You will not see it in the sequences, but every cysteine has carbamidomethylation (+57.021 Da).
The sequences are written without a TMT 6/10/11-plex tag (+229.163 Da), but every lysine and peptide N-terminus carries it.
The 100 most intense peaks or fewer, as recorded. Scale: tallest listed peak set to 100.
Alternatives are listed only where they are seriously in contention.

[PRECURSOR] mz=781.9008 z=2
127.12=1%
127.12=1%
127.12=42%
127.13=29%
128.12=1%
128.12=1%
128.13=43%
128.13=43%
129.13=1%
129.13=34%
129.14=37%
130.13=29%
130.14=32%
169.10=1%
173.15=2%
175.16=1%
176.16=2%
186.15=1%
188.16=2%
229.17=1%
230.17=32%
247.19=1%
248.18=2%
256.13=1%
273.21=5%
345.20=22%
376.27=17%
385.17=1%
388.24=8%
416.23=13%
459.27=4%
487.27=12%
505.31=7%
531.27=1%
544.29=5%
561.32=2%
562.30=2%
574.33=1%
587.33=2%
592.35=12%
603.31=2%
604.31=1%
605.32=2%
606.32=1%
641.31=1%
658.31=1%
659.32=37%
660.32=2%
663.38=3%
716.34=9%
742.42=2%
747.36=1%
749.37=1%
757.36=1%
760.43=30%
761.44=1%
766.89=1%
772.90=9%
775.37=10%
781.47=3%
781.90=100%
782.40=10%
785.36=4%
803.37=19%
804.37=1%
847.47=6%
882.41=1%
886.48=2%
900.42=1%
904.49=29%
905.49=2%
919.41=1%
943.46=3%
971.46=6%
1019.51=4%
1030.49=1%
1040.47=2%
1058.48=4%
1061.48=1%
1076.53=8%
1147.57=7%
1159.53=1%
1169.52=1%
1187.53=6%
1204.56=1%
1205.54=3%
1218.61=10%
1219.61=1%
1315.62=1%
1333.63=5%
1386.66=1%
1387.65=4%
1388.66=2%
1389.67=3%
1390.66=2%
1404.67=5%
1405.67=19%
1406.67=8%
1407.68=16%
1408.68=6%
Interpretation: DAAGDGSPASEK, 0.99
Modifications: only the fixed ones; Molecular formula: C59[13C]8H109N15[15N]2O25; Theoretical neutral mass: 1561.7990 Da; Precursor mass error: -7.6 ppm; Explained intensity: 87%; Bonds covered: 11 of 11
Fragment ions: 376.27 y1, 505.31 y2, 592.35 y3, 663.38 y4, 760.43 y5, 847.47 y6, 904.49 y7, 1019.51 y8, 1076.53 y9, 1147.57 y10, 1218.61 y11, 345.20 b1, 416.23 b2, 487.27 b3, 544.29 b4, 659.32 b5, 716.34 b6, 803.37 b7, 900.42 b8, 971.46 b9, 1058.48 b10, 1187.53 b11, 574.33 y3-H2O, 742.42 y5-H2O, 886.48 y7-H2O, 641.31 b5-H2O, 785.36 b7-H2O, 882.41 b8-H2O, 1040.47 b10-H2O, 1169.52 b11-H2O, 388.24 a2, 459.27 a3, 775.37 a7, 943.46 a9, 1030.49 a10, 1159.53 a11, 772.90 precursor-H2O 2+, 781.90 precursor 2+, 169.10 internal-PA, 256.13 internal-SPA, 385.17 internal-PASE, 230.17 whole tag, 127.12 reporter, 127.12 reporter, 127.12 reporter, 127.13 reporter, 128.12 reporter, 128.12 reporter, 128.13 reporter, 128.13 reporter, 129.13 reporter, 129.13 reporter, 129.14 reporter, 130.13 reporter, 130.14 reporter, 660.32 b5 isotope, 761.44 y5 isotope, 782.40 precursor 2+ isotope, 804.37 b7 isotope, 905.49 y7 isotope, 1219.61 y11 isotope

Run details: Proteins were subjected to digestion with trypsin. Fragmentation = HCD.